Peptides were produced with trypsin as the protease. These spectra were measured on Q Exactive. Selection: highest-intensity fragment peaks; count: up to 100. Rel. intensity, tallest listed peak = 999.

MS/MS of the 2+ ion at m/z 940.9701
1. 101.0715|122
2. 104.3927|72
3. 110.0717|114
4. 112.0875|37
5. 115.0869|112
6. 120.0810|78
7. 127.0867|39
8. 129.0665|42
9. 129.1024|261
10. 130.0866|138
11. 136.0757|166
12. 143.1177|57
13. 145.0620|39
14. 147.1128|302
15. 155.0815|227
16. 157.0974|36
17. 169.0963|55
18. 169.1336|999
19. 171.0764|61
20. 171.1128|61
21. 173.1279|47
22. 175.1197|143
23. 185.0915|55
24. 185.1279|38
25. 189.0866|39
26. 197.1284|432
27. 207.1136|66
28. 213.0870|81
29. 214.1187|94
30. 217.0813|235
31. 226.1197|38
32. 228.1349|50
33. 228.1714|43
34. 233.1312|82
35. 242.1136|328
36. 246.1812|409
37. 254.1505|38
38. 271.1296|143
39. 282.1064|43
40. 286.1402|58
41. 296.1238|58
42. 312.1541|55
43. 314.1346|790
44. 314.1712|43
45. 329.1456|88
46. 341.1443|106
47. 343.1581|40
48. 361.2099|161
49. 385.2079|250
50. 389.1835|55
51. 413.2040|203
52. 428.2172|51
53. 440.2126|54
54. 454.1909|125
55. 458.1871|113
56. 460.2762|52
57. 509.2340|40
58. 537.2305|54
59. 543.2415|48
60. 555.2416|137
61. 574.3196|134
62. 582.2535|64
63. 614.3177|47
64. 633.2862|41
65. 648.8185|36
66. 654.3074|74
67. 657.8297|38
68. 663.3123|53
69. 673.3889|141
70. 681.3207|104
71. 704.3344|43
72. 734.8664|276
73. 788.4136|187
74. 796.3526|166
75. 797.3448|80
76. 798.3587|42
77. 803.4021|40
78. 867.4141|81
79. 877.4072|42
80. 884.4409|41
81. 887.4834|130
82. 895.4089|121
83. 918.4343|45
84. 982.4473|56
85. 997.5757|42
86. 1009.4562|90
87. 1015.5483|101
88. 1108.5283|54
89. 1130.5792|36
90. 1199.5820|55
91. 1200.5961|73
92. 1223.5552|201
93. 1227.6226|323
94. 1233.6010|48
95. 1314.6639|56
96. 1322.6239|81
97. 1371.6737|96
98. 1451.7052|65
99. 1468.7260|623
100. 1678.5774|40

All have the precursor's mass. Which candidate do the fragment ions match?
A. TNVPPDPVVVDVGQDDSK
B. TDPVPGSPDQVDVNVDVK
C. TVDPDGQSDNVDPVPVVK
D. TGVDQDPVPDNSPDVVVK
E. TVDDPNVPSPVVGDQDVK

It is B, TDPVPGSPDQVDVNVDVK. Matches among the b and y ions: 1 for A, 21 for B, 5 for C, 2 for D and 3 for E.

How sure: high
Interpreted peaks: b3 = 314.1346; y14 = 1468.7260; y2 = 246.1812; int(PGS) = 242.1136; y11 = 1227.6226; y1 = 147.1128; y14 2+ = 734.8664; y1-H2O = 129.1024; a4 = 385.2079; b2 = 217.0813; b4 = 413.2040; y7 = 788.4136; y3 = 361.2099; y6 = 673.3889; y1-NH3 = 130.0866; int(PDQVD) = 555.2416; y5 = 574.3196; y8 = 887.4834; int(PGSPD) = 454.1909; immonium Q = 101.0715; int(DQVD) = 458.1871; int(PDQ) = 341.1443; y9 = 1015.5483; y13 = 1371.6737; int(DVN) = 329.1456; b7 = 654.3074; y14-NH3 = 1451.7052; int(PGSPDQ) = 582.2535; b3-H2O = 296.1238; a3 = 286.1402; y12 = 1314.6639; int(DPV) = 312.1541; int(PDQV) = 440.2126; y4 = 460.2762; int(VDVN) = 428.2172; y11 2+ = 614.3177; int(VDV) = 314.1712; y2-H2O = 228.1714; a2 = 189.0866; y12 2+ = 657.8297; int(VPG) = 254.1505; y10 = 1130.5792; y12-H2O 2+ = 648.8185